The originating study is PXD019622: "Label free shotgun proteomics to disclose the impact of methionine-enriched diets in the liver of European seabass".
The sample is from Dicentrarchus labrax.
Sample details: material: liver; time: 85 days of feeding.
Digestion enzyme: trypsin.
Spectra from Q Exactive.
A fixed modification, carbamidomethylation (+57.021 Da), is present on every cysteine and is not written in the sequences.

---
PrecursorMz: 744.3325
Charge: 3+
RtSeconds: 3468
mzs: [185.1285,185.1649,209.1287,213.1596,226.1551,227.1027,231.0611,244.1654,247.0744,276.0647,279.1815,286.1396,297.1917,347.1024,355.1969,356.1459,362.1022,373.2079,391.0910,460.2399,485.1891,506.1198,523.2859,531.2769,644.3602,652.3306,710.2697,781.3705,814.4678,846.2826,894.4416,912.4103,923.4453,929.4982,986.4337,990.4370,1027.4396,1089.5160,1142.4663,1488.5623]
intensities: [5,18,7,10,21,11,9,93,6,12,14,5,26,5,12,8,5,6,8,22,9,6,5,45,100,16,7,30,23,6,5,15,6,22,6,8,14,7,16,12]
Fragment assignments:
- y2 +PK, 244.1654
- y3 +E, 373.2079
- y4 +S, 460.2399
- y5 +A, 531.2769
- y6 +L, 644.3602
- y8 +AV, 814.4678
- y9 +D, 929.4982
- y10 +C, 1089.5160
- b2 +KP, 226.1551
- b3 +A, 297.1917
- b5 +PE, 523.2859
- b6 +E, 652.3306
- b7 +E, 781.3705
- b8 +M, 912.4103
- b9 +D, 1027.4396
- b10 +D, 1142.4663
- b13 +CDA, 1488.5623
- y3-H2O, 355.1969
- b2-NH3, 209.1287
- b3-H2O, 279.1815
- internal-LA, 185.1285
- internal-VL-CO, 185.1649
- internal-VL, 213.1596
- internal-PE, 227.1027
- internal-DD, 231.0611
- internal-MD, 247.0744
- internal-DC, 276.0647
- internal-DAV, 286.1396
- internal-CDA, 347.1024
- internal-PEE, 356.1459
- internal-MDD, 362.1022
- internal-DDC, 391.0910
- internal-PEEE, 485.1891
- internal-DDCD, 506.1198
Best hit: KPAPEEEMDDCDAVLASEPK (almost certain, 99%)
Modified residues: only the fixed ones
Theoretical neutral mass: 2229.9770 Da
Intensity explained: 94%
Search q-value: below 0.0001
Protein's organism: Dicentrarchus labrax
Precursor neutral mass: 2229.976 Da
Residues whose order the peaks leave open: K1-P2, P4-E5, P19-K20